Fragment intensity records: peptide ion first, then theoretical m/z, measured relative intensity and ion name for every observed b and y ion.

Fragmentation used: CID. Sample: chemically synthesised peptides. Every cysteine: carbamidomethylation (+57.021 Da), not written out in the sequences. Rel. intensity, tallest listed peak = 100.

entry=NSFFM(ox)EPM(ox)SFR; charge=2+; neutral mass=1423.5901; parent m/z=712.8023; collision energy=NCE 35
| ProductMz | rel_int (%) | Annotation |
| :--- | :--- | :--- |
| 202.082 | 1 | b2 |
| 322.187 | 8 | y2 |
| 327.157 | 1 | y5++ |
| 349.151 | 42 | b3 |
| 409.219 | 18 | y3 |
| 465.196 | 4 | y7++ |
| 496.219 | 12 | b4 |
| 538.731 | 26 | y8++ |
| 556.255 | 4 | y4 |
| 612.265 | 100 | y9++ |
| 643.254 | 16 | b5 |
| 653.308 | 100 | y5 |
| 655.781 | 27 | y10++ |
| 772.297 | 30 | b6 |
| 782.350 | 66 | y6 |
| 869.350 | 1 | b7 |
| 929.386 | 76 | y7 |
| 1016.385 | 9 | b8 |
| 1076.454 | 87 | y8 |
| 1103.417 | 5 | b9 |
| 1223.522 | 15 | y9 |
| 1250.486 | 10 | b10 |
$$$$

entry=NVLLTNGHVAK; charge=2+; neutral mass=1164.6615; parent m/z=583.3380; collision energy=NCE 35
| ProductMz | rel_int (%) | Annotation |
| :--- | :--- | :--- |
| 214.119 | 7 | b2 |
| 218.150 | 2 | y2 |
| 256.153 | 1 | y5++ |
| 313.174 | 100 | y6++ |
| 317.218 | 2 | y3 |
| 327.203 | 17 | b3 |
| 420.240 | 1 | y8++ |
| 425.233 | 1 | b8++ |
| 440.287 | 5 | b4 |
| 454.277 | 5 | y4 |
| 474.767 | 2 | b9++ |
| 476.782 | 30 | y9++ |
| 510.285 | 4 | b10++ |
| 511.299 | 6 | y5 |
| 526.317 | 5 | y10++ |
| 541.334 | 7 | b5 |
| 625.342 | 7 | y6 |
| 655.377 | 2 | b6 |
| 712.399 | 2 | b7 |
| 726.389 | 25 | y7 |
| 839.473 | 22 | y8 |
| 849.458 | 3 | b8 |
| 948.526 | 7 | b9 |
| 952.557 | 26 | y9 |
| 1019.563 | 6 | b10 |
| 1051.626 | 1 | y10 |
$$$$

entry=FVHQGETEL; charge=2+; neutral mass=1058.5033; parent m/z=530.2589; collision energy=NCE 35
| ProductMz | rel_int (%) | Annotation |
| :--- | :--- | :--- |
| 247.144 | 3 | b2 |
| 261.145 | 4 | y2 |
| 285.145 | 1 | b5++ |
| 349.666 | 1 | b6++ |
| 362.192 | 9 | y3 |
| 384.203 | 13 | b3 |
| 400.190 | 5 | b7++ |
| 407.190 | 1 | y7++ |
| 464.712 | 100 | b8++ |
| 491.235 | 2 | y4 |
| 512.262 | 24 | b4 |
| 548.256 | 1 | y5 |
| 569.283 | 2 | b5 |
| 676.315 | 7 | y6 |
| 698.326 | 37 | b6 |
| 799.373 | 25 | b7 |
| 813.374 | 11 | y7 |
| 912.442 | 1 | y8 |
| 928.416 | 45 | b8 |
$$$$

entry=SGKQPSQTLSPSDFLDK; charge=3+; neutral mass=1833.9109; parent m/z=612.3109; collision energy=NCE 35
| ProductMz | rel_int (%) | Annotation |
| :--- | :--- | :--- |
| 188.116 | 1 | y3++ |
| 201.111 | 1 | b4++ |
| 249.637 | 1 | b5++ |
| 262.140 | 2 | y2 |
| 273.156 | 3 | b3 |
| 293.153 | 1 | b6++ |
| 319.163 | 1 | y5++ |
| 357.182 | 3 | b7++ |
| 362.679 | 1 | y6++ |
| 375.224 | 2 | y3 |
| 401.214 | 10 | b4 |
| 407.706 | 9 | b8++ |
| 411.206 | 31 | y7++ |
| 464.248 | 56 | b9++ |
| 498.267 | 2 | b5 |
| 507.764 | 56 | b10++ |
| 511.264 | 4 | y9++ |
| 522.292 | 4 | y4 |
| 556.291 | 3 | b11++ |
| 561.787 | 5 | y10++ |
| 585.299 | 8 | b6 |
| 637.319 | 3 | y5 |
| 657.320 | 2 | b13++ |
| 669.333 | 2 | y12++ |
| 713.358 | 10 | b7 |
| 717.859 | 10 | y13++ |
| 724.351 | 9 | y6 |
| 730.854 | 3 | b14++ |
| 781.888 | 6 | y14++ |
| 787.396 | 4 | b15++ |
| 814.405 | 9 | b8 |
| 821.404 | 88 | y7 |
| 844.910 | 3 | b16++ |
| 845.936 | 5 | y15++ |
| 874.447 | 1 | y16++ |
| 908.436 | 100 | y8 |
| 927.489 | 12 | b9 |
| 1014.521 | 8 | b10 |
| 1021.520 | 8 | y9 |
| 1111.574 | 1 | b11 |
| 1122.568 | 5 | y10 |
| 1250.626 | 1 | y11 |
| 1337.658 | 1 | y12 |
| 1460.702 | 1 | b14 |
$$$$

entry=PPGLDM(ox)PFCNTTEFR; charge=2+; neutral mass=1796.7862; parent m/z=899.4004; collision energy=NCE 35
| ProductMz | rel_int (%) | Annotation |
| :--- | :--- | :--- |
| 252.134 | 1 | b3 |
| 322.187 | 24 | y2 |
| 365.218 | 7 | b4 |
| 451.230 | 3 | y3 |
| 464.203 | 1 | y7++ |
| 480.245 | 87 | b5 |
| 537.737 | 2 | y8++ |
| 552.278 | 6 | y4 |
| 586.264 | 10 | y9++ |
| 627.281 | 11 | b6 |
| 653.325 | 6 | y5 |
| 659.781 | 5 | y10++ |
| 717.295 | 2 | y11++ |
| 724.333 | 1 | b7 |
| 767.368 | 11 | y6 |
| 802.348 | 9 | y13++ |
| 850.874 | 73 | y14++ |
| 927.399 | 15 | y7 |
| 1031.432 | 3 | b9 |
| 1074.467 | 8 | y8 |
| 1145.475 | 2 | b10 |
| 1171.520 | 100 | y9 |
| 1246.523 | 2 | b11 |
| 1318.555 | 89 | y10 |
| 1347.571 | 1 | b12 |
| 1433.582 | 8 | y11 |
| 1476.613 | 18 | b13 |
| 1546.667 | 1 | y12 |
| 1603.688 | 5 | y13 |
| 1623.682 | 3 | b14 |
| 1700.741 | 1 | y14 |
$$$$

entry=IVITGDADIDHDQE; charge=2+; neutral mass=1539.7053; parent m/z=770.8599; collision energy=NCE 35
| ProductMz | rel_int (%) | Annotation |
| :--- | :--- | :--- |
| 276.119 | 2 | y2 |
| 326.244 | 11 | b3 |
| 391.146 | 2 | y3 |
| 427.292 | 13 | b4 |
| 436.175 | 1 | y7++ |
| 484.313 | 4 | b5 |
| 528.205 | 9 | y4 |
| 529.207 | 2 | y9++ |
| 557.718 | 4 | y10++ |
| 575.791 | 2 | b11++ |
| 599.340 | 10 | b6 |
| 608.242 | 9 | y11++ |
| 633.304 | 5 | b12++ |
| 643.232 | 24 | y5 |
| 664.784 | 100 | y12++ |
| 670.377 | 10 | b7 |
| 697.333 | 51 | b13++ |
| 714.318 | 6 | y13++ |
| 756.316 | 17 | y6 |
| 785.404 | 10 | b8 |
| 871.343 | 23 | y7 |
| 898.488 | 13 | b9 |
| 942.380 | 17 | y8 |
| 1013.515 | 4 | b10 |
| 1057.407 | 19 | y9 |
| 1114.428 | 49 | y10 |
| 1150.574 | 4 | b11 |
| 1215.476 | 61 | y11 |
| 1265.601 | 9 | b12 |
| 1328.560 | 33 | y12 |
| 1393.659 | 3 | b13 |
| 1427.629 | 1 | y13 |
$$$$

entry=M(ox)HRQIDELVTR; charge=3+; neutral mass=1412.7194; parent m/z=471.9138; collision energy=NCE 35
| ProductMz | rel_int (%) | Annotation |
| :--- | :--- | :--- |
| 143.054 | 1 | b2++ |
| 175.119 | 12 | y1 |
| 188.121 | 1 | y3++ |
| 221.105 | 3 | b3++ |
| 276.167 | 11 | y2 |
| 285.102 | 9 | b2 |
| 285.134 | 9 | b4++ |
| 309.184 | 2 | y5++ |
| 341.676 | 13 | b5++ |
| 366.698 | 4 | y6++ |
| 375.235 | 24 | y3 |
| 399.190 | 43 | b6++ |
| 423.240 | 10 | y7++ |
| 441.203 | 23 | b3 |
| 463.711 | 100 | b7++ |
| 487.269 | 3 | y8++ |
| 488.319 | 22 | y4 |
| 520.253 | 13 | b8++ |
| 565.320 | 19 | y9++ |
| 569.261 | 6 | b4 |
| 569.787 | 9 | b9++ |
| 617.362 | 20 | y5 |
| 620.311 | 6 | b10++ |
| 633.849 | 17 | y10++ |
| 682.345 | 8 | b5 |
| 732.389 | 17 | y6 |
| 797.372 | 7 | b6 |
| 845.473 | 3 | y7 |
| 926.415 | 2 | b7 |
| 973.531 | 1 | y8 |
| 1039.499 | 1 | b8 |
| 1129.632 | 1 | y9 |
| 1138.567 | 1 | b9 |
$$$$

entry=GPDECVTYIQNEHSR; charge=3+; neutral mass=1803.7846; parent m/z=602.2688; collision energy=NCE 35
| ProductMz | rel_int (%) | Annotation |
| :--- | :--- | :--- |
| 175.119 | 1 | y1 |
| 200.109 | 1 | y3++ |
| 262.151 | 5 | y2 |
| 264.630 | 1 | y4++ |
| 270.108 | 16 | b3 |
| 321.651 | 2 | y5++ |
| 385.681 | 3 | y6++ |
| 399.151 | 20 | b4 |
| 399.210 | 20 | y3 |
| 442.223 | 14 | y7++ |
| 523.754 | 19 | y8++ |
| 528.253 | 7 | y4 |
| 559.182 | 8 | b5 |
| 574.278 | 36 | y9++ |
| 623.812 | 20 | y10++ |
| 642.295 | 23 | y5 |
| 658.250 | 6 | b6 |
| 703.828 | 82 | y11++ |
| 759.298 | 21 | b7 |
| 768.349 | 50 | y12++ |
| 770.354 | 22 | y6 |
| 772.328 | 4 | b13++ |
| 815.844 | 1 | b14++ |
| 825.862 | 100 | y13++ |
| 874.389 | 1 | y14++ |
| 883.438 | 8 | y7 |
| 922.361 | 10 | b8 |
| 1035.445 | 3 | b9 |
| 1046.501 | 4 | y8 |
| 1147.549 | 4 | y9 |
| 1163.504 | 1 | b10 |
| 1246.617 | 1 | y10 |
| 1277.547 | 1 | b11 |
| 1406.589 | 1 | b12 |
| 1406.648 | 1 | y11 |
| 1543.648 | 1 | b13 |
$$$$

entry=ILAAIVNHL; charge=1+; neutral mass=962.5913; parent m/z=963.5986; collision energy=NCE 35
| ProductMz | rel_int (%) | Annotation |
| :--- | :--- | :--- |
| 269.161 | 1 | y2 |
| 298.213 | 1 | b3 |
| 369.250 | 7 | b4 |
| 383.204 | 18 | y3 |
| 482.272 | 32 | y4 |
| 482.334 | 32 | b5 |
| 581.402 | 11 | b6 |
| 595.356 | 11 | y5 |
| 666.393 | 15 | y6 |
| 695.445 | 12 | b7 |
| 737.430 | 22 | y7 |
| 832.504 | 100 | b8 |
| 850.515 | 13 | y8 |
$$$$

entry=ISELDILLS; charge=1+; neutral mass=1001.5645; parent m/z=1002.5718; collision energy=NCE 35
| ProductMz | rel_int (%) | Annotation |
| :--- | :--- | :--- |
| 330.166 | 1 | b3 |
| 443.250 | 2 | b4 |
| 445.302 | 3 | y4 |
| 558.277 | 8 | b5 |
| 560.329 | 1 | y5 |
| 671.361 | 28 | b6 |
| 673.413 | 1 | y6 |
| 784.445 | 76 | b7 |
| 802.456 | 1 | y7 |
| 889.488 | 2 | y8 |
| 897.529 | 100 | b8 |
$$$$

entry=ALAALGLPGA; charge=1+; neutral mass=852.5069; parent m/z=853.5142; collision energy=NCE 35
| ProductMz | rel_int (%) | Annotation |
| :--- | :--- | :--- |
| 244.129 | 1 | y3 |
| 256.166 | 1 | b3 |
| 327.203 | 1 | b4 |
| 357.213 | 1 | y4 |
| 414.235 | 1 | y5 |
| 440.287 | 3 | b5 |
| 497.308 | 33 | b6 |
| 527.319 | 2 | y6 |
| 598.356 | 1 | y7 |
| 610.392 | 100 | b7 |
| 669.393 | 1 | y8 |
| 707.445 | 2 | b8 |
| 764.466 | 6 | b9 |
| 782.477 | 1 | y9 |
$$$$

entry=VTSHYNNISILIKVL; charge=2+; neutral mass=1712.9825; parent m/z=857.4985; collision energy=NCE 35
| ProductMz | rel_int (%) | Annotation |
| :--- | :--- | :--- |
| 288.155 | 1 | b3 |
| 359.265 | 10 | y3 |
| 393.278 | 1 | y7++ |
| 408.685 | 1 | b7++ |
| 425.214 | 2 | b4 |
| 449.820 | 1 | y8++ |
| 465.227 | 1 | b8++ |
| 472.349 | 4 | y4 |
| 506.842 | 1 | y9++ |
| 508.743 | 1 | b9++ |
| 563.863 | 1 | y10++ |
| 565.285 | 6 | b10++ |
| 585.433 | 6 | y5 |
| 588.278 | 4 | b5 |
| 621.828 | 14 | b11++ |
| 645.395 | 1 | y11++ |
| 678.370 | 8 | b12++ |
| 698.517 | 2 | y6 |
| 702.321 | 2 | b6 |
| 713.924 | 7 | y12++ |
| 742.417 | 3 | b13++ |
| 785.549 | 5 | y7 |
| 791.951 | 100 | b14++ |
| 807.964 | 3 | y14++ |
| 816.363 | 4 | b7 |
| 898.634 | 1 | y8 |
| 929.448 | 11 | b8 |
| 1012.677 | 2 | y9 |
| 1016.480 | 4 | b9 |
| 1126.719 | 5 | y10 |
| 1129.564 | 15 | b10 |
| 1242.648 | 21 | b11 |
| 1289.783 | 5 | y11 |
| 1355.732 | 34 | b12 |
| 1426.842 | 1 | y12 |
| 1483.827 | 1 | b13 |
| 1513.874 | 1 | y13 |
$$$$